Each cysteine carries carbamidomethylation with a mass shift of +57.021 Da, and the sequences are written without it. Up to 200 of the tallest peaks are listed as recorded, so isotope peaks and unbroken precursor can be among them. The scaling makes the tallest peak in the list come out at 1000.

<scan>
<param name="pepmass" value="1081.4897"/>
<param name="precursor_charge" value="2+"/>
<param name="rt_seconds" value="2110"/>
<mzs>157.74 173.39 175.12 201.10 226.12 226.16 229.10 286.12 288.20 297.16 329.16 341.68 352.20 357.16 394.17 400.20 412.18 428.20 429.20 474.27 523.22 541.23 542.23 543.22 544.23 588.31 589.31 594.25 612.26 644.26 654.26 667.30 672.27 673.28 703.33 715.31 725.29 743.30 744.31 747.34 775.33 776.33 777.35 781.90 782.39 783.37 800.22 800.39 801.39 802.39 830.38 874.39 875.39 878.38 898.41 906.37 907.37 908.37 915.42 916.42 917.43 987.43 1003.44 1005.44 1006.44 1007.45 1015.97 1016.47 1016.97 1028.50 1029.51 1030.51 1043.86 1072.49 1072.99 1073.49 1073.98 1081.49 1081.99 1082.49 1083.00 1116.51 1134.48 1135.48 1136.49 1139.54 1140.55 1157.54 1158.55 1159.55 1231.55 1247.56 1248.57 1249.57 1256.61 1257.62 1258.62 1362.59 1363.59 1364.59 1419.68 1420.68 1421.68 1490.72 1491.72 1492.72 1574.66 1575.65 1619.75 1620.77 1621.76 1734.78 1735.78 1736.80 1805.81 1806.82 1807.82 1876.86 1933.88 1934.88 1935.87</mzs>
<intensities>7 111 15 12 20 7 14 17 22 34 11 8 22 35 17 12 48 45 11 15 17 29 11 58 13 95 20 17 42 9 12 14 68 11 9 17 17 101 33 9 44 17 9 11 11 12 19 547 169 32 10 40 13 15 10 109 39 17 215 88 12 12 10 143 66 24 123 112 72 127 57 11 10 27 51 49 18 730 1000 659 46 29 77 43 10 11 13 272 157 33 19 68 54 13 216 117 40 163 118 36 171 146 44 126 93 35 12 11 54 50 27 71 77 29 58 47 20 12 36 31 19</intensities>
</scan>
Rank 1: MPGAADEAYVEIDPDNGEIR
Probability correct: 99%
Other possibilities: n/a
Formula: C91H140N24O35S
Calculated monoisotopic mass: 2160.9634 Da
Precursor mass error: +0.7 ppm
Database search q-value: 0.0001
Protein match: Transcription termination/antitermination protein NusA (nusA, A0A0D8FWS4)
Protein positions: 41-60
Protein's organism: Ferrimicrobium acidiphilum
Neutral mass: 2160.965 Da
Peak labels: 1081.99 -> precursor^2 isotope; 1081.49 -> precursor^2; 1082.49 -> precursor^2 2nd isotope; 800.39 -> y7; 1157.54 -> y10; 1256.61 -> y11; 915.42 -> y8; 1419.68 -> y12; 801.39 -> y7 isotope; 1362.59 -> b13; 1158.55 -> y10 isotope; 1420.68 -> y12 isotope; 1005.44 -> b10; 1028.50 -> y9; 1490.72 -> y13; 1015.97 -> y19^2; 1363.59 -> b13 isotope; 1257.62 -> y11 isotope; 1016.47 -> y19^2 isotope; 906.37 -> b9; 743.30 -> b8; 588.31 -> y5; 1491.72 -> y13 isotope; 916.42 -> y8 isotope; 1134.48 -> b11; 1735.78 -> y15 isotope; 1016.97 -> y19^2 2nd isotope; 1734.78 -> y15; 672.27 -> b7; 1247.56 -> b12; 1006.44 -> b10 isotope; 1805.81 -> y16; 543.22 -> b6; 1029.51 -> y9 isotope; 1248.57 -> b12 isotope; 1619.75 -> y14; 1072.99 -> precursor-NH3^2; 1620.77 -> y14 isotope; 1073.49 -> precursor-NH3^2 isotope; 412.18 -> int PGAAD; 1806.82 -> y16 isotope; 1083.00 -> precursor^2 3rd isotope; 428.20 -> b5; 1421.68 -> y12 2nd isotope; 1135.48 -> b11 isotope; 1258.62 -> y11 2nd isotope; 907.37 -> b9 isotope; 1933.88 -> y18; 1364.59 -> b13 2nd isotope; 1492.72 -> y13 2nd isotope; 357.16 -> b4; 297.16 -> int PGAA; 744.31 -> b8 isotope; 1159.55 -> y10 2nd isotope; 802.39 -> y7 2nd isotope; 1934.88 -> y18 isotope; 541.23 -> int PGAADE; 1621.76 -> y14 2nd isotope; 1072.49 -> precursor-H2O^2; 1007.45 -> b10 2nd isotope; 288.20 -> y2; 226.12 -> int PGA; 1807.82 -> y16 2nd isotope; 589.31 -> y5 isotope; 1935.87 -> y18 2nd isotope; 715.31 -> a8; 908.37 -> b9 2nd isotope; 725.29 -> b8-H2O; 286.12 -> b3; 878.38 -> a9; 175.12 -> y1; 474.27 -> y4; 229.10 -> b2; 544.23 -> b6 isotope; 1249.57 -> b12 2nd isotope; 1140.55 -> y10-H2O isotope; 1574.66 -> b15; 654.26 -> b7-H2O; 400.20 -> a5; 987.43 -> b10-H2O; 1876.86 -> y17; 783.37 -> y7-NH3; 201.10 -> a2; 1139.54 -> y10-H2O; 1030.51 -> y9 2nd isotope; 429.20 -> b5 isotope; 542.23 -> int PGAADE isotope; 1575.65 -> b15 isotope; 1136.49 -> b11 2nd isotope

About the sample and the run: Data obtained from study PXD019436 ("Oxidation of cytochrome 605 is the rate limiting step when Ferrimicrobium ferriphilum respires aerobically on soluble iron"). Biological source: Ferrimicrobium acidiphilum DSM 19497. Conditions of this sample: run type: fraction series; strain: DSM 19497; material: cells; fraction: basic reverse phase fraction 04. Digestion of the proteins employed trypsin. Which instrument and fragmentation? Orbitrap Fusion and HCD.